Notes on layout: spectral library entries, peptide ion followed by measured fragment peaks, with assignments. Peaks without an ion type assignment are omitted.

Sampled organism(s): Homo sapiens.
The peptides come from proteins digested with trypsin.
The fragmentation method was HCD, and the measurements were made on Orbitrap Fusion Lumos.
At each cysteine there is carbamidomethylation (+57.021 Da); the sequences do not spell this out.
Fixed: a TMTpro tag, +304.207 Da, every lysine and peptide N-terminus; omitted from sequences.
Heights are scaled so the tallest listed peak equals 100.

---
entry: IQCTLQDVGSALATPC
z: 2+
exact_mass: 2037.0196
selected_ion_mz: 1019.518
peak_mz: [173.092, 179.048, 244.093, 276.101, 357.177, 377.149, 418.299, 430.175, 546.358, 706.388, 789.425, 807.436, 920.520, 1048.578, 1163.604, 1164.607, 1262.674, 1319.692, 1406.724, 1459.752, 1477.758, 1590.846]
ab: [4, 28, 12, 100, 4, 13, 15, 5, 10, 11, 3, 19, 31, 15, 28, 29, 14, 4, 4, 3, 4, 4]
label: ["int AT", "y1+", "int QD", "y2+", "int LQD", "y3+", "b1+", "y4-H2O+", "b2+", "b3+", "b4-H2O+", "b4+", "b5+", "b6+", "b7+", "b7+ isotope", "b8+", "b9+", "b10+", "b11-H2O+", "b11+", "b12+"]
Chance of being right: 99%

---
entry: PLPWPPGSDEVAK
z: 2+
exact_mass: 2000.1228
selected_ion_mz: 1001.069
peak_mz: [305.214, 451.320, 487.356, 515.351, 522.357, 602.331, 621.426, 750.469, 770.489, 798.483, 1009.548, 1106.601, 1185.644, 1203.653, 1389.736, 1486.785]
ab: [17, 18, 21, 57, 10, 24, 13, 10, 32, 39, 6, 15, 5, 100, 6, 17]
label: ["tag ion", "y1+", "a2+", "b2+", "y2+", "y9++", "y3+", "y4+", "a4+", "b4+", "y7+", "y8+", "y9-H2O+", "y9+", "y10+", "y11+"]
Chance of being right: 99%